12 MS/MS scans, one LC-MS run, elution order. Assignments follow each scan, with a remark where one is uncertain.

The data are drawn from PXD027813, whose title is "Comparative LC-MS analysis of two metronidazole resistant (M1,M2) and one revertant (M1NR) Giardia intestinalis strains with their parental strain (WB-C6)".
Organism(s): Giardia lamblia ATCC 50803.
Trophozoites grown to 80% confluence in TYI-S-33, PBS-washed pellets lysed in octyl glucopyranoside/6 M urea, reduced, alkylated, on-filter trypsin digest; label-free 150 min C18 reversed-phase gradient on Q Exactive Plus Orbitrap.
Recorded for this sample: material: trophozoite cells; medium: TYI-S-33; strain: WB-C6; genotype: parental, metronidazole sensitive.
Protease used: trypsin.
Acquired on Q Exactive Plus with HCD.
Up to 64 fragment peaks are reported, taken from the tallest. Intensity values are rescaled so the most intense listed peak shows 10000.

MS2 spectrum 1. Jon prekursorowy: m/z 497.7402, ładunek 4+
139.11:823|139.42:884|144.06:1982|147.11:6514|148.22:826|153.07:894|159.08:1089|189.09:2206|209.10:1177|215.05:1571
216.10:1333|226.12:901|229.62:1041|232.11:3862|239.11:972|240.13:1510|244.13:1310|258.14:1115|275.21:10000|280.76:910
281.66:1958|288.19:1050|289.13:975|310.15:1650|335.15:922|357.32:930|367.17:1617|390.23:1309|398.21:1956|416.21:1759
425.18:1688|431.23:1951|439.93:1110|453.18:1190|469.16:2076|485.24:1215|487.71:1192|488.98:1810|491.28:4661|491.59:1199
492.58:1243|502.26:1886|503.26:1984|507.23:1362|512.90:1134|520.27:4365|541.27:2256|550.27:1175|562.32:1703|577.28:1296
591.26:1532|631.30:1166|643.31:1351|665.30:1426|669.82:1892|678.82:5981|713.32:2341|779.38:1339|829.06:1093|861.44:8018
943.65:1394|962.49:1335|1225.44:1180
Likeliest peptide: KEGTSQADAHTPSDATDKK with an M+1 precursor
Probability: 99%
Bond coverage: 13 of 18
What each peak is: 275.21 -> y2; 861.44 -> y8; 147.11 -> y1; 678.82 -> y13²⁺; 491.28 -> y4; 713.32 -> b14²⁺; 541.27 -> y10-H2O²⁺; 189.09 -> int. TS; 503.26 -> b5; 281.66 -> y5²⁺; 398.21 -> b4-H2O; 431.23 -> y8²⁺; 669.82 -> y13-H2O²⁺; 416.21 -> b4; 562.32 -> y5; 425.18 -> int. DAHT; 310.15 -> int. AHT; 240.13 -> b2-H2O; 643.31 -> y12²⁺; 962.49 -> y9; 216.10 -> int. SQ; 244.13 -> int. DK; 390.23 -> y3; 577.28 -> y11-NH3²⁺; 485.24 -> b5-H2O; 209.10 -> int. AH; 550.27 -> y10²⁺; 631.30 -> b6; 258.14 -> b2; 159.08 -> int. GT; 239.11 -> int. HT

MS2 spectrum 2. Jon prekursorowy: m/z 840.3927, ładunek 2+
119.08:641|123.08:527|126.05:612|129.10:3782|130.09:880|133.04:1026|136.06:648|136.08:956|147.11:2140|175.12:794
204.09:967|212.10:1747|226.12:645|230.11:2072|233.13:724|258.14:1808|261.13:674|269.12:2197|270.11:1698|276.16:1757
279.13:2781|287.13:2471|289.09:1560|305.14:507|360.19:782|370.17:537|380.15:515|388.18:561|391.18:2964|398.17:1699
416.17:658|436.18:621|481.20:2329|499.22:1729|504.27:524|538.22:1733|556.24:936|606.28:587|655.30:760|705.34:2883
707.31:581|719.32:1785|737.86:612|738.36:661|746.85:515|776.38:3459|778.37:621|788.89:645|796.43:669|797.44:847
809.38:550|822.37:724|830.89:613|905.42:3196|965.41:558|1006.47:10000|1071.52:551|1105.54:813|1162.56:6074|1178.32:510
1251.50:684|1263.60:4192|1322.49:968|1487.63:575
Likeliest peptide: EGTQTGVTEASNIDEK with an M+1 precursor
Probability: 99%
Bond coverage: 12 of 15
What each peak is: 1006.47 -> y9; 1162.56 -> y11; 1263.60 -> y12; 129.10 -> y1-H2O; 776.38 -> y7; 905.42 -> y8; 391.18 -> y3; 705.34 -> y6; 287.13 -> int. GTQ; 269.12 -> int. GTQ-H2O; 147.11 -> y1; 230.11 -> int. TQ; 258.14 -> y2-H2O; 276.16 -> y2; 212.10 -> int. TQ-H2O; 499.22 -> b5-H2O; 398.17 -> b4-H2O; 270.11 -> b3-H2O; 556.24 -> b6-H2O; 130.09 -> y1-NH3; 1105.54 -> y10; 655.30 -> b7-H2O; 738.36 -> y14-NH3²⁺; 416.17 -> b4; 830.89 -> p-H2O²⁺; 737.86 -> y14-H2O²⁺; 388.18 -> a4; 504.27 -> y4; 746.85 -> y14²⁺

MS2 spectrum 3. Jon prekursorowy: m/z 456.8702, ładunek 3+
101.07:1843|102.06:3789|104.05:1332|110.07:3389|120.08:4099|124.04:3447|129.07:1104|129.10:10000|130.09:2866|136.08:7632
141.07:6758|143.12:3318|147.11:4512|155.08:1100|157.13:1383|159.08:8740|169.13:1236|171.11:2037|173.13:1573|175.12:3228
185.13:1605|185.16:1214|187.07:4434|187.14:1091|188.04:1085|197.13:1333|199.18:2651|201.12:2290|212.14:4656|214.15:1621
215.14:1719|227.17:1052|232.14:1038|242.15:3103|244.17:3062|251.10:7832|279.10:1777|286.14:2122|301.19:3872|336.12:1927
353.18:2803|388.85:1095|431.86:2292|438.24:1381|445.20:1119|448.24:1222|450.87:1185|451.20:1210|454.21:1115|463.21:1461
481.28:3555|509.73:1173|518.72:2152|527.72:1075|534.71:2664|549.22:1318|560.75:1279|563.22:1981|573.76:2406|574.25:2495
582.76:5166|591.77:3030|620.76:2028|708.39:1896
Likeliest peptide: GEEQTASVIDGPK, carrying a calcium ion in place of two protons (+37.947 Da) at an undetermined site
Probability: 40%
What each peak is: 129.10 -> y1-H2O; 159.08 -> a2; 582.76 -> y11-H2O²⁺; 147.11 -> y1; 187.07 -> b2; 301.19 -> y3; 102.06 -> Imm-E; 244.17 -> y2; 591.77 -> y11²⁺; 130.09 -> y1-NH3; 101.07 -> Imm-Q; 451.20 -> p-H2O³⁺ 13C; 450.87 -> p-H2O³⁺; 454.21 -> y9-H2O²⁺

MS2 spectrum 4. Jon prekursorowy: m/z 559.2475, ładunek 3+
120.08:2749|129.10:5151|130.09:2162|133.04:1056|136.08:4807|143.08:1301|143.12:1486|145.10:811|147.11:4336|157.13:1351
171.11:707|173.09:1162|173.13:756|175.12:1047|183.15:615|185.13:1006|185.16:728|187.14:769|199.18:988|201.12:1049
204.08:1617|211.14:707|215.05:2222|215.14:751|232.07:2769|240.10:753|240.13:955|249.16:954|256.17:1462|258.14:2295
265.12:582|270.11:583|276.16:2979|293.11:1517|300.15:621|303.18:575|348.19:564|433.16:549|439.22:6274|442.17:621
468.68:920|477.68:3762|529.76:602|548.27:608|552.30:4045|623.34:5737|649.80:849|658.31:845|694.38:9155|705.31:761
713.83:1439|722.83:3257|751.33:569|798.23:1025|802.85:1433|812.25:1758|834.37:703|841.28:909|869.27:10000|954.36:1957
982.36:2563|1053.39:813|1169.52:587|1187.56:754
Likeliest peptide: AC[Carbamidomethyl]EQEGDGIAAIYEK, carrying a sodium ion in place of a proton (+21.982 Da) at an undetermined site
Probability: 45%
Other possibilities: AC[Carbamidomethyl]EQEGDGLAAIYEK plus a sodium ion in place of a proton (+21.982 Da), site not determined (45%)
These differ only by I and L, which have the same mass.
What each peak is for the leading candidate: 869.27 -> b8; 694.38 -> y6; 439.22 -> y3; 623.34 -> y5; 129.10 -> y1-H2O; 136.08 -> Imm-Y; 147.11 -> y1; 552.30 -> y4; 722.83 -> y13²⁺; 276.16 -> y2; 232.07 -> b2; 982.36 -> b9; 258.14 -> y2-H2O; 130.09 -> y1-NH3; 954.36 -> a9; 812.25 -> b7; 204.08 -> a2; 293.11 -> int. YE; 143.12 -> int. GI-CO; 256.17 -> int. IAA; 713.83 -> y13-H2O²⁺; 802.85 -> y14²⁺; 157.13 -> int. IA-CO; 143.08 -> int. AA; 133.04 -> Imm-C(cam); 185.13 -> int. IA; 841.28 -> a8; 649.80 -> y12-NH3²⁺; 658.31 -> y12²⁺; 1053.39 -> b10; 1187.56 -> y11; 171.11 -> int. GI; 529.76 -> y10²⁺; 265.12 -> int. YE-CO; 348.19 -> int. AIY

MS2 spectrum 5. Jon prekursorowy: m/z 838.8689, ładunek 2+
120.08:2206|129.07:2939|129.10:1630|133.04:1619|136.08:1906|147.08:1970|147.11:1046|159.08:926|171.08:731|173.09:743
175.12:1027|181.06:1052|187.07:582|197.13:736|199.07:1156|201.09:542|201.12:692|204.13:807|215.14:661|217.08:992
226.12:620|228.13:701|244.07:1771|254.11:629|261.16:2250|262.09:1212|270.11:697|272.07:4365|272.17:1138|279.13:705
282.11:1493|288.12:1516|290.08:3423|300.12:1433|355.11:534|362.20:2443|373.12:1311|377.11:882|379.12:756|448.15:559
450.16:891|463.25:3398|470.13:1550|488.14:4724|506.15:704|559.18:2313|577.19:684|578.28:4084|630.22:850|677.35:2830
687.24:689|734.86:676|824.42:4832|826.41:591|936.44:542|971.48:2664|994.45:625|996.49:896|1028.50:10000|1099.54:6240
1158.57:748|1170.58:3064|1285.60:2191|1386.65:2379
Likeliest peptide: EC[Carbamidomethyl]TDAAGFFVDTTGGK with an M+1 precursor
Probability: 99%
Bond coverage: 14 of 15
What each peak is: 1028.50 -> y10; 1099.54 -> y11; 824.42 -> y8; 488.14 -> b4-H2O; 272.07 -> b2-H2O; 578.28 -> y6; 290.08 -> b2; 463.25 -> y5; 1170.58 -> y12; 129.07 -> int. AG; 677.35 -> y7; 971.48 -> y9; 362.20 -> y4; 1386.65 -> y14; 559.18 -> b5-H2O; 261.16 -> y3; 120.08 -> Imm-F; 1285.60 -> y13; 129.10 -> y1-H2O; 133.04 -> Imm-C(cam); 288.12 -> int. TDA; 373.12 -> b3-H2O; 262.09 -> a2; 199.07 -> int. TD-H2O; 147.11 -> y1; 217.08 -> int. TD; 159.08 -> int. TG; 377.11 -> int. C[Carbamidomethyl]TD; 630.22 -> b6-H2O; 204.13 -> y2; 506.15 -> b4; 270.11 -> int. TDA-H2O; 687.24 -> b7-H2O; 577.19 -> b5; 187.07 -> int. DA; 448.15 -> int. C[Carbamidomethyl]TDA

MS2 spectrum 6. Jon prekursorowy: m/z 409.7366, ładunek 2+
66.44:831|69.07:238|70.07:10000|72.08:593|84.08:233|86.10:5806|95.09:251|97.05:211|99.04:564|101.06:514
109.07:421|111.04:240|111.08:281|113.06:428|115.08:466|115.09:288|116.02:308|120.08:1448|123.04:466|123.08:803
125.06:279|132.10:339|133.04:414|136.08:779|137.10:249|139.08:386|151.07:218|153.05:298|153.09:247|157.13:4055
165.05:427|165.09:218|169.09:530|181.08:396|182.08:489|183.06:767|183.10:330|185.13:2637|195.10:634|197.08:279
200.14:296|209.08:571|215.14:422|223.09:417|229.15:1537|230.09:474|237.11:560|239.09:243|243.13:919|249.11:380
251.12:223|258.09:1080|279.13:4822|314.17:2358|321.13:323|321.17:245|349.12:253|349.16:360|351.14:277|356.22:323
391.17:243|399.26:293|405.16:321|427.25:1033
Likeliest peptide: ALEIIPY
Probability: 90%
Bond coverage: 5 of 6
Termini: one end was not made by the enzyme
What each peak is: 70.07 -> Imm-P; 86.10 -> Imm-L/I; 279.13 -> y2; 157.13 -> a2; 185.13 -> b2; 314.17 -> b3; 427.25 -> b4; 243.13 -> int. LE; 136.08 -> Imm-Y; 182.08 -> y1; 215.14 -> int. LE-CO; 356.22 -> int. LEI; 399.26 -> a4

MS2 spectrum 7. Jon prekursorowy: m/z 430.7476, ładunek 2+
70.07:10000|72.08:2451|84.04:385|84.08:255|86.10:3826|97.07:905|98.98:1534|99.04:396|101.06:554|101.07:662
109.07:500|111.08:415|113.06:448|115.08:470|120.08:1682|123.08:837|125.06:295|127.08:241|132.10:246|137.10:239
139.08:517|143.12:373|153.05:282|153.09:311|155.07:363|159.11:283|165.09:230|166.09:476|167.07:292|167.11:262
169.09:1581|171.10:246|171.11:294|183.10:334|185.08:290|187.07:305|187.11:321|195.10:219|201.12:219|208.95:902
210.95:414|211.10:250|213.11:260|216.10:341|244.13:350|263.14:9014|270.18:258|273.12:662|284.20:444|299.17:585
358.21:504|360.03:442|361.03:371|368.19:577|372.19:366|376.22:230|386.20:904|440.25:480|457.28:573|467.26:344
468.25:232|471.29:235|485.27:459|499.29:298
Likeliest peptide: VSQGLIPF
Probability: 95%
Bond coverage: 5 of 7
Termini: one end was not made by the enzyme
What each peak is: 70.07 -> Imm-P; 263.14 -> y2; 86.10 -> Imm-L/I; 72.08 -> Imm-V; 120.08 -> Imm-F; 386.20 -> int. SQGL; 273.12 -> int. SQG; 101.07 -> Imm-Q; 299.17 -> int. QGL; 457.28 -> a5; 358.21 -> y3-H2O; 166.09 -> y1; 485.27 -> b5; 284.20 -> int. GLI; 84.04 -> Imm-Q-NH3; 143.12 -> int. GL-CO; 372.19 -> b4; 467.26 -> b5-H2O; 216.10 -> int. SQ; 187.11 -> b2; 171.11 -> int. GL; 159.11 -> a2; 471.29 -> y4-H2O; 468.25 -> b5-NH3; 376.22 -> y3

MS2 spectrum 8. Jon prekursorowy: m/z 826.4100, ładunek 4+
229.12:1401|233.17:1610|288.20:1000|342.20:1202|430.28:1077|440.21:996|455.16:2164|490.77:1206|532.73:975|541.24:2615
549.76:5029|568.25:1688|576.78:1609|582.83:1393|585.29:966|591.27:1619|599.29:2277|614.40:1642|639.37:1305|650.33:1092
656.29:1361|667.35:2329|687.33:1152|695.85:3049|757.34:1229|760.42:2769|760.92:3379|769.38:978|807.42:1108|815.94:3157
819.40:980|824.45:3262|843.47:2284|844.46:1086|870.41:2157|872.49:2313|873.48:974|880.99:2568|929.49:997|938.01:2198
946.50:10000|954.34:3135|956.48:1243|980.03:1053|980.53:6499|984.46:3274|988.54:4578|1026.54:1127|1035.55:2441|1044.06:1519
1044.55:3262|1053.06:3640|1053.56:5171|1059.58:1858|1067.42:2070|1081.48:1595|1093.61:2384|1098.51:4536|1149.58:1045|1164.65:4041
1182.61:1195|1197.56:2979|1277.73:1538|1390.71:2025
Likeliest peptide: LAEM[Oxidation]GDTHNNVETNLQNQIAIHNDAIAALR
Probability: 90%
Bond coverage: 14 of 29
Termini: one end was not made by the enzyme
What each peak is: 980.53 -> y9; 1053.56 -> y19²⁺ 13C; 988.54 -> y18²⁺; 1164.65 -> y11; 1053.06 -> y19²⁺; 760.92 -> y14²⁺ 13C; 824.45 -> y15²⁺; 1044.55 -> y19-NH3²⁺; 815.94 -> y15-NH3²⁺; 760.42 -> y14²⁺; 880.99 -> y16²⁺; 1093.61 -> y10; 843.47 -> y8; 938.01 -> y17²⁺; 614.40 -> y6; 1277.73 -> y12; 1044.06 -> y19-H2O²⁺; 582.83 -> y11²⁺; 639.37 -> y12²⁺; 490.77 -> y9²⁺; 430.28 -> y4; 980.03 -> y18-NH3²⁺; 288.20 -> y2; 929.49 -> y17-NH3²⁺

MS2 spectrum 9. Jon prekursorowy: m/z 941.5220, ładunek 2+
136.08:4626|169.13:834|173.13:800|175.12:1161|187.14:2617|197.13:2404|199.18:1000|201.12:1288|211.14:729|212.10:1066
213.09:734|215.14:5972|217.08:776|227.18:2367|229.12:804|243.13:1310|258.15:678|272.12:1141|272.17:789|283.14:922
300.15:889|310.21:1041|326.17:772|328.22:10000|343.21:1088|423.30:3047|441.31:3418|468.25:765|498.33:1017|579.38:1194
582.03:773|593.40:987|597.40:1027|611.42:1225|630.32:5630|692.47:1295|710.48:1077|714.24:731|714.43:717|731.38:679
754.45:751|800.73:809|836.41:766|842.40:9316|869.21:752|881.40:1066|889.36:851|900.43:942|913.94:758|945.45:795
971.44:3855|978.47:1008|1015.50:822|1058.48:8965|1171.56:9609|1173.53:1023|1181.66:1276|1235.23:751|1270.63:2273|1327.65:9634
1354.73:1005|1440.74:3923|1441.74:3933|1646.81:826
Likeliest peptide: TLLLLGVLSEPN[Deamidated]GTEAPR with an M+1 precursor
Probability: 90%
Bond coverage: 13 of 17
What each peak is: 328.22 -> b3; 1327.65 -> y13; 1171.56 -> y11; 842.40 -> y8; 1058.48 -> y10; 215.14 -> b2; 630.32 -> y6; 1441.74 -> y14 13C; 1440.74 -> y14; 971.44 -> y9; 441.31 -> b4; 423.30 -> b4-H2O; 187.14 -> a2; 197.13 -> b2-H2O; 227.18 -> int. LL; 1270.63 -> y12; 692.47 -> b7-H2O; 201.12 -> int. LS; 611.42 -> b6; 175.12 -> y1; 343.21 -> y3; 710.48 -> b7; 310.21 -> b3-H2O; 199.18 -> int. LL-CO; 593.40 -> b6-H2O; 173.13 -> int. LS-CO; 272.17 -> y2; 217.08 -> int. SE; 213.09 -> int. PN[Deamidated]

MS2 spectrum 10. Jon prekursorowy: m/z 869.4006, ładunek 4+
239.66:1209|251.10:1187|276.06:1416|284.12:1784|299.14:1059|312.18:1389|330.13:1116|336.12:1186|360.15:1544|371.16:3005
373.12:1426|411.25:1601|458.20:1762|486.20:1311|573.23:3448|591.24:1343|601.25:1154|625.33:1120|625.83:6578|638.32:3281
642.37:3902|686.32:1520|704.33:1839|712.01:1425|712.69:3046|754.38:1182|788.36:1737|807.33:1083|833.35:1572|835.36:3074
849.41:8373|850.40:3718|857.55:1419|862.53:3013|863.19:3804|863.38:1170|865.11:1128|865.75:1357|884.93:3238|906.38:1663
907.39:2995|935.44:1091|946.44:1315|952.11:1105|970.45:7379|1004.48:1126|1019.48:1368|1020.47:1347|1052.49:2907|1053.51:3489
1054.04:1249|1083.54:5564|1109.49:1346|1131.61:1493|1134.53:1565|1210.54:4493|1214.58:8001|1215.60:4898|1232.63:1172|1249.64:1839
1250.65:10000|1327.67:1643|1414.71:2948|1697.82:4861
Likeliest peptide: VDDEAAAYALTSYYGDAPADSIMLTDDEVVHR with an M+1 precursor
Probability: 99%
Bond coverage: 16 of 31
What each peak is: 849.41 -> y15²⁺; 1214.58 -> y10; 970.45 -> y8; 1083.54 -> y9; 1697.82 -> y15; 884.93 -> y16²⁺; 835.36 -> b8; 371.16 -> int. PADS; 1414.71 -> y12; 1052.49 -> y19²⁺; 284.12 -> int. DAP; 906.38 -> b9; 1327.67 -> y11; 411.25 -> y3; 312.18 -> y2; 1019.48 -> b10; 336.12 -> int. YGD; 754.38 -> y6; 601.25 -> b6; 330.13 -> b3

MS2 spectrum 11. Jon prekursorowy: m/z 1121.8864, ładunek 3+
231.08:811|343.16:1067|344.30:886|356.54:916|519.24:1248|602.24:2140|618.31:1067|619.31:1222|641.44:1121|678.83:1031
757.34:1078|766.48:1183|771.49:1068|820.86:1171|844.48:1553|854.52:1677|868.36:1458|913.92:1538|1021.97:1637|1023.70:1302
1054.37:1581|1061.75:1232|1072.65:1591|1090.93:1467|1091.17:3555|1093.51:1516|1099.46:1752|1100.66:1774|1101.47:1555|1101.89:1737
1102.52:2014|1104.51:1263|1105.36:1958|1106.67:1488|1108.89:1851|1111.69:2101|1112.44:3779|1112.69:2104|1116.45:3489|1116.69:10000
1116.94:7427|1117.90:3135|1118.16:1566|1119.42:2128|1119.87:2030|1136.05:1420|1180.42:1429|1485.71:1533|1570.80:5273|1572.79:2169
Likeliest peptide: NIDLMLDLYPSGSSADVPVQDSAELLVNEEK with an M+2 precursor
Probability: 60%
What each peak is: 1570.80 -> y14; 844.48 -> y7; 519.24 -> y4; 343.16 -> b3; 618.31 -> y5

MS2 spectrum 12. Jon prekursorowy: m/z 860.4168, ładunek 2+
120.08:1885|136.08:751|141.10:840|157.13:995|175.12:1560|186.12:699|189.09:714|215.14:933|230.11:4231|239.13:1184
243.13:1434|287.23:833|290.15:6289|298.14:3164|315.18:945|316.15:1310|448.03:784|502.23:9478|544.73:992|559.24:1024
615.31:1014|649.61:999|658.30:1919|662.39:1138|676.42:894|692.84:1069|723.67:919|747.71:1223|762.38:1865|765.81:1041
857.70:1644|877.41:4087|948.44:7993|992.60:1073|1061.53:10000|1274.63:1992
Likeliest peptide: DSIENVIADFIPDDR with an M+1 precursor
Probability: 99%
Bond coverage: 11 of 14
What each peak is: 1061.53 -> y9; 502.23 -> y4; 948.44 -> y8; 290.15 -> y2; 877.41 -> y7; 298.14 -> b3-H2O; 1274.63 -> y11; 658.30 -> b6; 120.08 -> Imm-F; 762.38 -> y6; 175.12 -> y1; 243.13 -> int. IE; 316.15 -> b3; 559.24 -> b5; 615.31 -> y5; 215.14 -> int. IE-CO